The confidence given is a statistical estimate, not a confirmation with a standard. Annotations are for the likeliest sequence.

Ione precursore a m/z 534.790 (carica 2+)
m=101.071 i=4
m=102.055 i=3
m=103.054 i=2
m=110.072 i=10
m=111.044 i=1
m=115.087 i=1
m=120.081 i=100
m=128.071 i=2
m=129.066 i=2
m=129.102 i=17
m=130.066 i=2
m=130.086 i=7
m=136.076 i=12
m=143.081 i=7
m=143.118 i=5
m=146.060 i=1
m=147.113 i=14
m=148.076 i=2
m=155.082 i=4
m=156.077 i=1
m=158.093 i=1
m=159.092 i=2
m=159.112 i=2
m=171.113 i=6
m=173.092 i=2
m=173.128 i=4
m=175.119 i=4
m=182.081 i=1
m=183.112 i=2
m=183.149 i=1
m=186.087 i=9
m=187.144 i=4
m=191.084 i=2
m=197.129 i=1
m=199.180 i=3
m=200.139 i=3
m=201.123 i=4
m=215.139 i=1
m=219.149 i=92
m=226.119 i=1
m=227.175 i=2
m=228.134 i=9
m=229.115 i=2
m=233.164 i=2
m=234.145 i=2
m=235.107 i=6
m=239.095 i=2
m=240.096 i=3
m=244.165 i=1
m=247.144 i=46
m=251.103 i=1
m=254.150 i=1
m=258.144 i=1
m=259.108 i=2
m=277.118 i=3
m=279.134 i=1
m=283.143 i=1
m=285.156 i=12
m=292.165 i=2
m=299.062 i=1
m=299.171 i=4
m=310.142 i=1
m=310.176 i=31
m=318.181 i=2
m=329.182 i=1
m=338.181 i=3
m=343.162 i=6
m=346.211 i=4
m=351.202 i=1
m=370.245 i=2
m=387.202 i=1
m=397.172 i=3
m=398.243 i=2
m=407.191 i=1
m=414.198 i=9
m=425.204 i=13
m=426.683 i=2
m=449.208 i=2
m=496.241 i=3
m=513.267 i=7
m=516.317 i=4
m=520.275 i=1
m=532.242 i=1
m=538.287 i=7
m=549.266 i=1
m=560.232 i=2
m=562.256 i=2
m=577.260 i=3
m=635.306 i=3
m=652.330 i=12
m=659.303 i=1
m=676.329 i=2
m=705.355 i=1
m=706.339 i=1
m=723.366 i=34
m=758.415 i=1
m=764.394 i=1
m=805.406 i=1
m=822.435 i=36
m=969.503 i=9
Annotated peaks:
| m/z | ion |
|---|---|
| 120.081 | immonium F |
| 129.102 | y1-H2O |
| 130.086 | y1-NH3 |
| 136.076 | immonium Y |
| 143.118 | int(VA-CO) |
| 147.113 | y1 |
| 158.093 | int(AN-CO) |
| 171.113 | int(VA) |
| 186.087 | int(AN) |
| 200.139 | int(NL-CO) |
| 219.149 | a2 |
| 228.134 | int(NL) |
| 247.144 | b2 |
| 285.156 | int(VAN) |
| 292.165 | y2-H2O |
| 299.171 | int(ANL) |
| 310.176 | y2 |
| 318.181 | int(FVA) |
| 343.162 | int(NLD) |
| 346.211 | b3 |
| 407.191 | y3-H2O |
| 414.198 | int(ANLD) |
| 425.204 | y3 |
| 520.275 | y4-H2O |
| 538.287 | y4 |
| 635.306 | y5-NH3 |
| 652.330 | y5 |
| 705.355 | y6-H2O |
| 706.339 | y6-NH3 |
| 723.366 | y6 |
| 805.406 | y7-NH3 |
| 822.435 | y7 |
| 969.503 | y8 |
Candidates:
- VFVANLDYK [99%]
Modifications: none
Formula: C51H77N11O14
Theoretical neutral mass: 1067.5651 Da
Bonds covered: 8 of 8
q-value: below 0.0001
Stretches of unproven order: none

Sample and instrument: The biological source of the sample is Drosophila melanogaster. For digestion, trypsin was used. Spectra from Q Exactive, fragmentation method HCD.